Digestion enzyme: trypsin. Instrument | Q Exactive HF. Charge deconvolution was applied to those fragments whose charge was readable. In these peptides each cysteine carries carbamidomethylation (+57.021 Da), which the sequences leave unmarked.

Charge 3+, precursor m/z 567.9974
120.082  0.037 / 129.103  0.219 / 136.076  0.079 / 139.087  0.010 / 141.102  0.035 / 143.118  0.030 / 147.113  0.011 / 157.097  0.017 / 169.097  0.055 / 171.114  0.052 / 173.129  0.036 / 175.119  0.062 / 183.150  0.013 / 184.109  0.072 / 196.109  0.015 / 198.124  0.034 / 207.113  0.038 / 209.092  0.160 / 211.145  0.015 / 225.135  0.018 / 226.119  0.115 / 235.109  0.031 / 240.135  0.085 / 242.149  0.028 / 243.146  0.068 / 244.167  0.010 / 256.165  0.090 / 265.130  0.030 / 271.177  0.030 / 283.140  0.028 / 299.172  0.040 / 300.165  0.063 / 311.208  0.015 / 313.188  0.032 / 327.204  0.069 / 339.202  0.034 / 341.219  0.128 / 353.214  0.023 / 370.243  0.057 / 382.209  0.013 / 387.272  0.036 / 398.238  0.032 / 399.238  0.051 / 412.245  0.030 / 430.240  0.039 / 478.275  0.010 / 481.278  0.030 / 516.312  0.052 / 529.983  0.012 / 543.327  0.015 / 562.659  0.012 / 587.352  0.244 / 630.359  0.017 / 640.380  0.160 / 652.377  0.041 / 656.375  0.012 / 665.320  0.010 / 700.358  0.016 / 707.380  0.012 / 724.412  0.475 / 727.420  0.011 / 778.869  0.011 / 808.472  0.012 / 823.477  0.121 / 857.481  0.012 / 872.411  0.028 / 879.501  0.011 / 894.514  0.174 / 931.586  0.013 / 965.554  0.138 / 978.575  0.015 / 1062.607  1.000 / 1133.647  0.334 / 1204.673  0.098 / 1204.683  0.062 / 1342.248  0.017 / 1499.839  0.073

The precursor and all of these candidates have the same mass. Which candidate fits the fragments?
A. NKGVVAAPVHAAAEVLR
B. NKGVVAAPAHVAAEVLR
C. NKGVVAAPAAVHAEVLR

C
How many b and y ions match? 13 for A, 15 for B and 20 for C.

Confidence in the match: 98%
Explained peaks: internal GV-CO (129.103), internal AP-CO (141.102), internal VA-CO (143.118), internal GV (157.097), internal AP (169.097), internal VA (171.114), y1+ (175.119), b2-H2O+ (225.135), b2-NH3+ (226.119), internal AAP (240.135), internal VAA (242.149), b2+ (243.146), internal GVV (256.165), y2-NH3+ (271.177), b3-NH3+ (283.140), b3+ (300.165), internal GVVA (327.204), internal VAAP (339.202), internal VVAA (341.219), y3-NH3+ (370.243), b4-NH3+ (382.209), y3+ (387.272), b4+ (399.238), y7++ (412.245), b5-NH3+ (481.278), y4+ (516.312), y16+++ (529.983), y5+ (587.352), b7+ (640.380), y13++ (652.377), y6-NH3+ (707.380), y6+ (724.412), b9+ (808.472), y7+ (823.477), b10+ (879.501), y8+ (894.514), y9+ (965.554), b11+ (978.575), y10+ (1062.607), y11+ (1133.647), y12+ (1204.683)